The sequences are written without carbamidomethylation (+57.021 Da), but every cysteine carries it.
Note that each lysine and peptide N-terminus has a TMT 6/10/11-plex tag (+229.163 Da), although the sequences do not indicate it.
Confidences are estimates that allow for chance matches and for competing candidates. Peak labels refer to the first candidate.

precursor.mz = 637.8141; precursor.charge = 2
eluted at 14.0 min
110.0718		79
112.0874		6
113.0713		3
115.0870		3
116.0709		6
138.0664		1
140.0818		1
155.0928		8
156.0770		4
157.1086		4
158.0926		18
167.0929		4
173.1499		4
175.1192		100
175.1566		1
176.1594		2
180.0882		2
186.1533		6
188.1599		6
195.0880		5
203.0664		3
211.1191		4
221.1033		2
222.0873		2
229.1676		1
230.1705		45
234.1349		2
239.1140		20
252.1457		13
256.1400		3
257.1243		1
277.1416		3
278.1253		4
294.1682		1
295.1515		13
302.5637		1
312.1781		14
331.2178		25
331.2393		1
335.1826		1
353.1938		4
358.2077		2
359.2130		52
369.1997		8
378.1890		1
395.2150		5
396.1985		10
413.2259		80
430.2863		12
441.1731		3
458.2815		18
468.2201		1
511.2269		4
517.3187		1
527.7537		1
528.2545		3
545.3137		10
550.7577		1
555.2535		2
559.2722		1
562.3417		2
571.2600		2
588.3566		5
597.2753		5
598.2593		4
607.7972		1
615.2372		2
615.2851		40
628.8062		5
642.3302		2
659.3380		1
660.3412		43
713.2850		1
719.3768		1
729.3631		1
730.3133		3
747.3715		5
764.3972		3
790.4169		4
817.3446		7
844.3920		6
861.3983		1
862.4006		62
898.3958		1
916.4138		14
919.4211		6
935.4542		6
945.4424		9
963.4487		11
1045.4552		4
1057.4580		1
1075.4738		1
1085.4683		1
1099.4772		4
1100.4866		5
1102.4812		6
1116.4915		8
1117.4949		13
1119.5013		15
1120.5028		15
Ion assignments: 175.1192 = y1, 312.1781 = y2, 413.2259 = y3, 528.2545 = y4, 615.2851 = y5, 730.3133 = y6, 817.3446 = y7, 916.4138 = y8, 359.2130 = b1, 458.2815 = b2, 545.3137 = b3, 660.3412 = b4, 747.3715 = b5, 862.4006 = b6, 963.4487 = b7, 550.7577 = b8++, 157.1086 = y1-H2O, 158.0926 = y1-NH3, 294.1682 = y2-H2O, 295.1515 = y2-NH3, 395.2150 = y3-H2O, 396.1985 = y3-NH3, 511.2269 = y4-NH3, 597.2753 = y5-H2O, 598.2593 = y5-NH3, 713.2850 = y6-NH3, 898.3958 = y8-H2O, 642.3302 = b4-H2O, 729.3631 = b5-H2O, 844.3920 = b6-H2O, 945.4424 = b7-H2O, 331.2178 = a1, 430.2863 = a2, 517.3187 = a3, 719.3768 = a5, 935.4542 = a7, 628.8062 = precursor-H2O++, 203.0664 = int. SD, 211.1191 = int. TH-CO, 221.1033 = int. TH-H2O, 239.1140 = int. TH, 441.1731 = int. SDTH, 110.0718 = immonium H, 112.0874 = immonium R-NH3, 230.1705 = tag ion
Proposed peptides:
- EVSDSDTHR	very strong
Modified residues: only the fixed ones
Intensity explained: 78%
Bonds covered: 8 of 8
Source protein: Myomesin 2 (Myom2, Q14BI5)
Protein positions: 1055-1063
Protein's organism: Mus musculus
Neutral mass: 1273.614 Da

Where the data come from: The sample originates from Mus musculus. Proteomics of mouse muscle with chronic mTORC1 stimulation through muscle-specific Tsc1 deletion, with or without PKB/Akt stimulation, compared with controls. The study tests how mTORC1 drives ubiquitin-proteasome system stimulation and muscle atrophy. Sample conditions: material: skeletal muscle. Proteins were digested with trypsin. Source instrument: Q Exactive HF.